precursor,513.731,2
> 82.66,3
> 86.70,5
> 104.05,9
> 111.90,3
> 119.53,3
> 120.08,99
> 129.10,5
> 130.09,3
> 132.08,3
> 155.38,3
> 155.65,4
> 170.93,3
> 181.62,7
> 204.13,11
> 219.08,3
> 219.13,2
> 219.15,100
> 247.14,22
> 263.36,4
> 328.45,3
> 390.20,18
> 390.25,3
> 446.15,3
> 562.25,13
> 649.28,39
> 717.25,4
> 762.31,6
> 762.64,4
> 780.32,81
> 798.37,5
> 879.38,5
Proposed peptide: FVMSGDGEGK (firm, 99%)
Molecular formula: C43H67N11O16S
Theoretical neutral mass: 1025.4488 Da
Intensity explained: 86%
Backbone bonds with an ion: 6 of 9
Fragment ions: 204.13 y2; 390.20 y4; 562.25 y6; 649.28 y7; 780.32 y8; 879.38 y9; 247.14 b2; 129.10 y1-H2O; 130.09 y1-NH3; 762.31 y8-H2O; 219.15 a2; 104.05 imm. M; 120.08 imm. F

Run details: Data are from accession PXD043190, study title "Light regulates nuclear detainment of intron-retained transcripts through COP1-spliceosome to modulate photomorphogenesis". Taxon: Arabidopsis thaliana. Recorded for this sample: genotype: DCS3 overexpression (HA tag); treatment: immunoprecipitation bait DCS3 (HA tag). Digestion of the proteins employed trypsin. Note that the data were acquired on Orbitrap Fusion with HCD fragmentation.